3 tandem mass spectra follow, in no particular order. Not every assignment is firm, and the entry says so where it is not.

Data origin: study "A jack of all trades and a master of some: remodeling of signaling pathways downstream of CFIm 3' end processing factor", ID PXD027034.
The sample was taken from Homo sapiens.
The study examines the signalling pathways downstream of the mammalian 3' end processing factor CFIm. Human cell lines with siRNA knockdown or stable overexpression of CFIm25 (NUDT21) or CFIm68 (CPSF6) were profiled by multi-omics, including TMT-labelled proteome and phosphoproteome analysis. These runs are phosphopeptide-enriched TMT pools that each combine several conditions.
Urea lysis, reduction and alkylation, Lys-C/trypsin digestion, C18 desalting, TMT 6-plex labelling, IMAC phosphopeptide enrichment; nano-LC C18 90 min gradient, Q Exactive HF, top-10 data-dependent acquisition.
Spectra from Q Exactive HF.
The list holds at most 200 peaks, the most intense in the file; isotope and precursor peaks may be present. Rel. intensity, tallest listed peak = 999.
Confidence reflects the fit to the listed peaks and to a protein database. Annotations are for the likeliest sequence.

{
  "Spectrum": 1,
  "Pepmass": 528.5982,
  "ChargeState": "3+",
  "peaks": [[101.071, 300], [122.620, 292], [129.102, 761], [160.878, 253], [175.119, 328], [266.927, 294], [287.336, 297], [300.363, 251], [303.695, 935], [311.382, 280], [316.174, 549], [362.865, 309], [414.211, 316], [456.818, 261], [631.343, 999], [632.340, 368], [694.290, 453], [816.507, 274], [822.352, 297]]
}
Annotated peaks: none made
Potential peptides: no confident match

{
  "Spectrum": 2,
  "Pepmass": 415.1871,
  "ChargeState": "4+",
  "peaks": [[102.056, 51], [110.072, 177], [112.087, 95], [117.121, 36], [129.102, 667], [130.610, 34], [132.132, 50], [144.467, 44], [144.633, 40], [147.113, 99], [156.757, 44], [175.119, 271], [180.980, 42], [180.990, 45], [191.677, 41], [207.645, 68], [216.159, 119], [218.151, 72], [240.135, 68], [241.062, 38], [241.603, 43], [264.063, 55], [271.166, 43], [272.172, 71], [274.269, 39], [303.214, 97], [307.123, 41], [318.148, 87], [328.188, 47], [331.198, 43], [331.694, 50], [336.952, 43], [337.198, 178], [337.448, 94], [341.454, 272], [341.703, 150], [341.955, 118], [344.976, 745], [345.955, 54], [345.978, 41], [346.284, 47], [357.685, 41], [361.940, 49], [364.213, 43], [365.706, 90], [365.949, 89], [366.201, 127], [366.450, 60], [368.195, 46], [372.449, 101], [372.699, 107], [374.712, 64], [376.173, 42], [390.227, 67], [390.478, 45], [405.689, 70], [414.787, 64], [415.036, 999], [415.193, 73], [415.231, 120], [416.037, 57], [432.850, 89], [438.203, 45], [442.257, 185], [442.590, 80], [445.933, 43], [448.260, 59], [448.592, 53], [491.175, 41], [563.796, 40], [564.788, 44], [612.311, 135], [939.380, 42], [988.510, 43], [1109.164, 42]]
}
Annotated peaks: none made
Potential peptides: no confident match

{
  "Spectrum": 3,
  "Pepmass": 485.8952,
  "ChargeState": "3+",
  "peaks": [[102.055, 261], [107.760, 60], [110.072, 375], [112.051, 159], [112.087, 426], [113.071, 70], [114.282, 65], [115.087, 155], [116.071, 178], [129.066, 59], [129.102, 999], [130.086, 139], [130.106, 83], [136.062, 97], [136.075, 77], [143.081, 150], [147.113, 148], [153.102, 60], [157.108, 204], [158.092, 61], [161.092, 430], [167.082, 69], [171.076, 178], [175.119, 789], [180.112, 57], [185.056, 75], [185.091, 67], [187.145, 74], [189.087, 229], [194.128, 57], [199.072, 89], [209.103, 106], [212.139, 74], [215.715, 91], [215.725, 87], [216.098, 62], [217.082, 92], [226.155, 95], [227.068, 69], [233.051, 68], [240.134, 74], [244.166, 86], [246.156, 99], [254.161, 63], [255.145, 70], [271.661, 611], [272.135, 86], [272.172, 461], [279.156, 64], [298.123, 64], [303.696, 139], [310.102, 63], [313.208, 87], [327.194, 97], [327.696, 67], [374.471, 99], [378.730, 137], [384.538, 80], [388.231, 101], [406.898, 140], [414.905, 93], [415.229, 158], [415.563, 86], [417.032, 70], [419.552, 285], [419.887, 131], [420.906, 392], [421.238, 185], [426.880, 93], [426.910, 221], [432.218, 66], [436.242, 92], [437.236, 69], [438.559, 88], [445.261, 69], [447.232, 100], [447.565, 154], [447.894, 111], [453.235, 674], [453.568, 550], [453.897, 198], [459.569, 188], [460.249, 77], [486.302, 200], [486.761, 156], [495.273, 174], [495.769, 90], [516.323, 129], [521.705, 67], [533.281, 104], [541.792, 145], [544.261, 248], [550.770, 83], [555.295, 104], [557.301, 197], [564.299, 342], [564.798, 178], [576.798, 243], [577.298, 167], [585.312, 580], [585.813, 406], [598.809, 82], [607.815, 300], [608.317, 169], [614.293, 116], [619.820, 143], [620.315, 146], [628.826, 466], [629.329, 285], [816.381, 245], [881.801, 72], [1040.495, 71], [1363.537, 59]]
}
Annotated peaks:
mz,ion
175.12,y1+
453.24,precursor-H3PO4+++
271.66,y5++
585.31,y11-H3PO4++
453.57,precursor-H3PO4+++ M+1
628.83,y12-H3PO4++
161.09,a2+
112.09,R-NH3 immonium
585.81,y11-H3PO4++ M+1
629.33,y12-H3PO4++ M+1
102.06,E immonium
816.38,b8-H3PO4+
189.09,b2+
157.11,y1-H2O+
453.90,precursor-H3PO4+++ M+2
171.08,b2-H2O+
541.79,y10-H3PO4++
313.21,y2-H2O+
445.26,y4+
158.09,y1-NH3+
Potential peptides:
#1 TSSSERVS[+79.9663]PGGRR (0.85)
#2 TSSS[+79.9663]ERVSPGGRR (0.15)
Too few site-determining ions to place the modification firmly.